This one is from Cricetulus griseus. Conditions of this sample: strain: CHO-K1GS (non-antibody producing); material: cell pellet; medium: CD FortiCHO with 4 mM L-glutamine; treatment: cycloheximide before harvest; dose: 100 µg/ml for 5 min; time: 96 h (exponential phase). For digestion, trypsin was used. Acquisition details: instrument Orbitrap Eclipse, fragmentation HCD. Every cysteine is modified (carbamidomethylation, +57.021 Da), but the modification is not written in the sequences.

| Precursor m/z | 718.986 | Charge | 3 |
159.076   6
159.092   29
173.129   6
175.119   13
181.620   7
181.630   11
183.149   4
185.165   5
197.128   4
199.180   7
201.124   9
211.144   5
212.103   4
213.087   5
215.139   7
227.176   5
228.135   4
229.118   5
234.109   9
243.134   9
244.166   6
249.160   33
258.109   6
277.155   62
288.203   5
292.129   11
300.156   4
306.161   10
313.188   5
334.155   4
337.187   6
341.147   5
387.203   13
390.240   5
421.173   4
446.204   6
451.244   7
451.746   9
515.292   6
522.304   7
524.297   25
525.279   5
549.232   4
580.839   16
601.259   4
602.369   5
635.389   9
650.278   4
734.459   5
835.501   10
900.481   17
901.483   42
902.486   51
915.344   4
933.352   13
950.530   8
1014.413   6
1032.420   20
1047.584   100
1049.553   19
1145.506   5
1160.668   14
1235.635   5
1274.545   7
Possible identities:
- ELGMEEEDVIEVYQEQTGG 90%
Matched intensity: 11% | Backbone bonds with an ion: 7 of 18 | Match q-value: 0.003 | Neutral mass: 2153.936 Da
Explained peaks:
215.139 a2
234.109 y3
243.134 b2
300.156 b3
601.259 y6-18
915.344 b8-18
933.352 b8
1014.413 b9-18
1032.420 b9
1145.506 b10
1274.545 b11